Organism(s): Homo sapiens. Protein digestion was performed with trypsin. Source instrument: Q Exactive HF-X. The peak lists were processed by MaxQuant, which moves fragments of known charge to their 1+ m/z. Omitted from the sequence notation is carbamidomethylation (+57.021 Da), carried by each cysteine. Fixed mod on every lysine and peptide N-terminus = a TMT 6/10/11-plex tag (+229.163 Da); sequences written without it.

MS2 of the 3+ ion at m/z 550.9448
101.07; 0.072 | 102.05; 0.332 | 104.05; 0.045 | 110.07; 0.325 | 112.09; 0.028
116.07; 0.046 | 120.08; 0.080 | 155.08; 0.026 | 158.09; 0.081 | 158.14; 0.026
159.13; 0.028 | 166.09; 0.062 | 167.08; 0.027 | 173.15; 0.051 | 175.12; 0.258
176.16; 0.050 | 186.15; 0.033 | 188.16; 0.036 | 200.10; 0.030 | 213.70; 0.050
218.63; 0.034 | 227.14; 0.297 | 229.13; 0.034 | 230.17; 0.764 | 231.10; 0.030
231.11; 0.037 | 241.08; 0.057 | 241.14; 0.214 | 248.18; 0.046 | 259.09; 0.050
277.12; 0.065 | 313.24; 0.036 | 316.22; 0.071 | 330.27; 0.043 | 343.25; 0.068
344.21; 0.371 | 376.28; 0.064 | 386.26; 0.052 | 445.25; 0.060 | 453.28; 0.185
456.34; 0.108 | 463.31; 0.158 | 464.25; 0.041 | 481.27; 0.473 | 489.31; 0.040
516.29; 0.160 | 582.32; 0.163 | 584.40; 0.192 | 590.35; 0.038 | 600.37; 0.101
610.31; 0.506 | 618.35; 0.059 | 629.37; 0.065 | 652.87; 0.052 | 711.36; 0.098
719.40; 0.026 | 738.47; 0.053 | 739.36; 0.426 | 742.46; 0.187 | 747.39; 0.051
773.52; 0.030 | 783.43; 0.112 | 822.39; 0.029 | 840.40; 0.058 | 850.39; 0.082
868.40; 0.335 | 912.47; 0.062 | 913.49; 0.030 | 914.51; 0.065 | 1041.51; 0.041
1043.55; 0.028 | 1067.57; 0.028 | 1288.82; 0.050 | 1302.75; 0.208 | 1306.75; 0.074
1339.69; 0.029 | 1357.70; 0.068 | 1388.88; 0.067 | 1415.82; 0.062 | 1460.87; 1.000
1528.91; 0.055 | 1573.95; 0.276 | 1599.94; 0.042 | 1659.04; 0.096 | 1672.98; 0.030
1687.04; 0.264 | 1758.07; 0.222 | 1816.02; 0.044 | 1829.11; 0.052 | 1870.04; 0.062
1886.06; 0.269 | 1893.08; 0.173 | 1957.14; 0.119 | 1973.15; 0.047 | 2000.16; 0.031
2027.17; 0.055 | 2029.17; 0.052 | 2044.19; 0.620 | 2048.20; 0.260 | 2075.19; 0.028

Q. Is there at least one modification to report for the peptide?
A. None to report.

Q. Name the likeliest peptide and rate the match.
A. NHEEEMKEF 99%

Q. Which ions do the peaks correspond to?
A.
  230.17 intact tag
  610.31 b3
  481.27 b2
  739.36 b4
  344.21 b1
  868.40 b5
  102.05 immonium E
  110.07 immonium H
  241.14 b2^2
  453.28 a2
  582.32 a3
  783.43 y4
  711.36 a4
  850.39 b5-18
  120.08 immonium F
  316.22 a1
  277.12 y2-18
  166.09 y1
  912.47 y5
  618.35 int. EMK
  840.40 a5
  747.39 int. EEMK
  104.05 immonium M
  464.25 b2-17
  1041.51 y6